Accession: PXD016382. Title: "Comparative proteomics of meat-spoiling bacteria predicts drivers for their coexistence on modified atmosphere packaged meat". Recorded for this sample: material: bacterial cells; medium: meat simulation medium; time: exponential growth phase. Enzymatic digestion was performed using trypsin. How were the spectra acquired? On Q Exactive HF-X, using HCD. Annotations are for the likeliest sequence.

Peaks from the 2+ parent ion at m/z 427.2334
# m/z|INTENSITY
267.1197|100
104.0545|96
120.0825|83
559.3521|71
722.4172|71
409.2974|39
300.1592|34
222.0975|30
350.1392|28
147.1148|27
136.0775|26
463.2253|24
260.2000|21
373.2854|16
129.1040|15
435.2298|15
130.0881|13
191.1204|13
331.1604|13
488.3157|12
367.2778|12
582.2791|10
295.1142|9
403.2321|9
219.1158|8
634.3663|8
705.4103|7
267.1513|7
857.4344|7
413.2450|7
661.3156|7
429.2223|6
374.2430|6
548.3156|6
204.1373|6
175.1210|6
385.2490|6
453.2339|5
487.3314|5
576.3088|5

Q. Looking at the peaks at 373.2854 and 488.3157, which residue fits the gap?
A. The gap is 115.0303, which matches aspartate (D), residue mass 115.0269.

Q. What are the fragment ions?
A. 104.0545 [imm. M], 129.1040 [y1-H2O], 130.0881 [y1-NH3], 136.0775 [imm. Y], 147.1148 [y1], 260.2000 [y2], 267.1197 [a2], 295.1142 [b2], 300.1592 [internal ADL], 350.1392 [internal YAD], 373.2854 [y3], 413.2450 [internal ADLI], 463.2253 [internal YADL], 488.3157 [y4], 559.3521 [y5], 722.4172 [y6]

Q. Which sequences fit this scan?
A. MYADLIK (0.99)

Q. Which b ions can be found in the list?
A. b2.